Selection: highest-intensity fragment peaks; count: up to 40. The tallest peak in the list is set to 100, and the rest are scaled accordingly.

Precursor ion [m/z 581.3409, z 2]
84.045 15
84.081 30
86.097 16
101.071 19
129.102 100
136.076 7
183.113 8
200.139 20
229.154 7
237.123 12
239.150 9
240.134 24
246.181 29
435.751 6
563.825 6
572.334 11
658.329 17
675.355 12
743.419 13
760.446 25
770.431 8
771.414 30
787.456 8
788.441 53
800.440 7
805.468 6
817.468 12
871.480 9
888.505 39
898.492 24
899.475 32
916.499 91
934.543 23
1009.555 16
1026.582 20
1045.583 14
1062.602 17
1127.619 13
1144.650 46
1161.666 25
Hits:
1) QVYRGALQKV	90%
PTMs: none | Molecular formula: C52H88N16O14 | Monoisotopic mass: 1160.6666 Da | Bond coverage: 4 of 9 | Protein match: Interferon-induced GTP-binding protein Mx1 (MX1, P20591) | Residues: 536-545
Annotation:
84.045 15 imm. Q-NH3
84.081 30 imm. K-NH3
86.097 16 imm. L/I
101.071 19 a1
129.102 100 n/a
136.076 7 imm. Y
183.113 8 n/a
200.139 20 a2
229.154 7 y2-NH3
237.123 12 n/a
239.150 9 n/a
240.134 24 n/a
246.181 29 y2
435.751 6 n/a
563.825 6 n/a
572.334 11 prec-H2O++
658.329 17 b6-NH3
675.355 12 b6
743.419 13 n/a
760.446 25 a7
770.431 8 b7-H2O
771.414 30 b7-NH3
787.456 8 n/a
788.441 53 b7
800.440 7 n/a
805.468 6 n/a
817.468 12 n/a
871.480 9 n/a
888.505 39 a8
898.492 24 b8-H2O
899.475 32 b8-NH3
916.499 91 b8
934.543 23 y8
1009.555 16 n/a
1026.582 20 b9-H2O
1045.583 14 n/a
1062.602 17 n/a
1127.619 13 n/a
1144.650 46 n/a
1161.666 25 prec

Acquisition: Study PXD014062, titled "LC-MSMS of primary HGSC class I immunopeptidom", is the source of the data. Source species: Homo sapiens. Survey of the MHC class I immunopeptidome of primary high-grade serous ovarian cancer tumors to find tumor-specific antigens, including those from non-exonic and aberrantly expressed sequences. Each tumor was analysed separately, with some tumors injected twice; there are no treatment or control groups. Protease digestion: not performed. Spectra were acquired on Q Exactive HF.